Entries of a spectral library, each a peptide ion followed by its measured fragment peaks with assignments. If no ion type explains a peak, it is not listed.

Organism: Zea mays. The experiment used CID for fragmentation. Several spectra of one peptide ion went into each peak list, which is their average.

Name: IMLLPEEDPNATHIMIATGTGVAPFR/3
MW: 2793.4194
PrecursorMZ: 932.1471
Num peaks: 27
217.1328 5 a2
419.2323 3 y3
443.2975 18 a4
471.2920 54 b4
490.2690 3 y4
646.3573 4 y6
747.4029 3 y7
787.8894 3 b14(2+)
804.4252 6 y8
813.0661 8 y23(3+)
826.4272 3 b7
850.7612 4 y24(3+)
853.4065 2 b15(2+)
905.4715 5 y9
909.9484 2 b16(2+)
926.1322 3 precursor-H2O(3+)
927.4741 9 y18(2+)
941.4518 3 b8
945.4650 2 b17(2+)
976.5078 6 y10
984.9876 4 y19(2+)
1049.5079 3 y20(2+)
1089.5916 3 y11
1114.0309 4 y21(2+)
1162.5562 100 y22(2+)
1219.0961 10 y23(2+)
1275.6379 7 y24(2+)
Confidence in the match: 99%

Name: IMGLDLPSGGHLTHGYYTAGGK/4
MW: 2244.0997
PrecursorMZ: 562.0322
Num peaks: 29
217.1330 11 a2
261.1504 9 y3
286.1337 24 int(GLD)
302.1474 8 b3
332.1863 10 y4
399.2166 5 int(GLDL)
417.1729 18 int(MGLD)
433.2326 13 y5
436.1865 11 int(PSGGH)
477.2195 4 y9(2+)
502.2603 8 a5
530.2558 8 b5
534.9183 16 y16(3+)
596.2944 13 y6
652.8135 6 y12(2+)
681.3234 5 y13(2+)
709.8340 14 y14(2+)
744.3430 6 y15-H2O(2+)
753.3489 32 y15(2+)
759.3570 11 y7
792.8700 12 y16-H2O(2+)
801.8751 100 y16(2+)
816.3774 23 y8
858.4162 11 y17(2+)
915.9292 13 y18(2+)
953.4344 17 y9
1000.9802 4 y20(2+)
1054.4801 16 y10
1167.5629 7 y11
Confidence in the match: 99%